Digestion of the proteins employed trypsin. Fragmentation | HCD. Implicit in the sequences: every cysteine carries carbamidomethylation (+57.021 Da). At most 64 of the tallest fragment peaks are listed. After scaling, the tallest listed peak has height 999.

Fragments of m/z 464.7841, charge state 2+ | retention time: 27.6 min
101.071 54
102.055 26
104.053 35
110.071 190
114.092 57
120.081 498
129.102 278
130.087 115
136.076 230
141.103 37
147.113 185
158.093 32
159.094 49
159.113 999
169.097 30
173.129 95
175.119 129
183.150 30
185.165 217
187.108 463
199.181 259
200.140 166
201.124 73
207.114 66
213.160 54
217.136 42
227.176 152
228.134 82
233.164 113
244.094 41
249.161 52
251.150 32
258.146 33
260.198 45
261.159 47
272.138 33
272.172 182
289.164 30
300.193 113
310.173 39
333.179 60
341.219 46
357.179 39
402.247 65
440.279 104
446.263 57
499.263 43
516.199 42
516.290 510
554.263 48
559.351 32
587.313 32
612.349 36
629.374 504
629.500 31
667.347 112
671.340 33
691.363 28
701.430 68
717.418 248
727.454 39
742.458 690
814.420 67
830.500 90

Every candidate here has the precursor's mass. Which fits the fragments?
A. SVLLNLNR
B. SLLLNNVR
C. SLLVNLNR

A fits best.

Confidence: 0.99
Annotation: a2 (159.113); y6 (742.458); y4 (516.290); y5 (629.374); b2 (187.108); internal-LL-CO (199.181); internal-LN-CO (200.140); internal-LL (227.176); y1 (175.119); b3 (300.193); internal-LN (228.134); y3 (402.247); internal-LLN (341.219); y4-NH3 (499.263); y5-NH3 (612.349); y2-NH3 (272.138); y1-NH3 (158.093); y2 (289.164); b2-H2O (169.097)
Likely co-fragmented peptide: VLGTILGEK, 2+, precursor 465.29. Ions: y1 (147.113); b2 (213.160); y3 (333.179); y4 (446.263); y7 (717.418); y8 (830.500)